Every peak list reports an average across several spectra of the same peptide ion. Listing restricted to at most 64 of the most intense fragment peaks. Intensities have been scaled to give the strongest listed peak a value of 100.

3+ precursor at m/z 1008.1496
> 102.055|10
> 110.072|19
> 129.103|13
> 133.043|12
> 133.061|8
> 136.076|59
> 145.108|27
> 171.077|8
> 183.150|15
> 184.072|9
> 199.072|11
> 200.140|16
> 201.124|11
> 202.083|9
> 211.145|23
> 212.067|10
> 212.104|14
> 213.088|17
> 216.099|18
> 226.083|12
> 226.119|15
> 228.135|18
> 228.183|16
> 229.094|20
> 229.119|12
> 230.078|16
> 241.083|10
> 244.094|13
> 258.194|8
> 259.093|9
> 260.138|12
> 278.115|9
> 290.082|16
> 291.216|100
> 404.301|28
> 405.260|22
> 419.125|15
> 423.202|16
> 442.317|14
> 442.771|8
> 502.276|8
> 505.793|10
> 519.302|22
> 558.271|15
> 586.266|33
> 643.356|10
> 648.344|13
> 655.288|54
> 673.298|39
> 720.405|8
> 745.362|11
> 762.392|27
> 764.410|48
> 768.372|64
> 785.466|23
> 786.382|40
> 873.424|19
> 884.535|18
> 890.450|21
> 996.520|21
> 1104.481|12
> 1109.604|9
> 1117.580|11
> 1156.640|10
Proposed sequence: (itraq4)-DYYSLPLIC(cam)EETNYNIQNENNK(itraq4)
Est. probability: 99%
Elemental formula: C126[13C]6H200N32[15N]2O45S | Matched intensity: 69% | Cleavages seen: 14 of 21 | Order not shown by the fragments: P6-L7, C9-Y14, N15-I16
Fragment ions:
m/z 102.055: imm(E)
m/z 133.043: imm(C(cam))
m/z 136.076: imm(Y)
m/z 145.108: tag ion
m/z 183.150: int. LP-CO
m/z 200.140: int. NI-CO
m/z 201.124: int. SL
m/z 211.145: int. LP
m/z 216.099: int. TN
m/z 226.083: int. NE-H2O
m/z 228.135: int. NI
m/z 229.094: int. NN
m/z 241.083: int. EE-H2O
m/z 244.094: int. NE
m/z 259.093: int. EE
m/z 260.138: b1
m/z 278.115: int. NY
m/z 290.082: int. C(cam)E
m/z 291.216: y1
m/z 405.260: y2
m/z 419.125: int. C(cam)EE
m/z 423.202: b2
m/z 519.302: y3
m/z 558.271: a3
m/z 586.266: b3
m/z 648.344: y4
m/z 655.288: b4-H2O
m/z 673.298: b4
m/z 745.362: y5-NH3
m/z 762.392: y5
m/z 768.372: b5-H2O
m/z 786.382: b5
m/z 873.424: y6-NH3
m/z 890.450: y6
m/z 996.520: b7
m/z 1109.604: b8
m/z 1117.580: y8

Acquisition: The sample material stems from Plasmodium falciparum. Fragmented using HCD.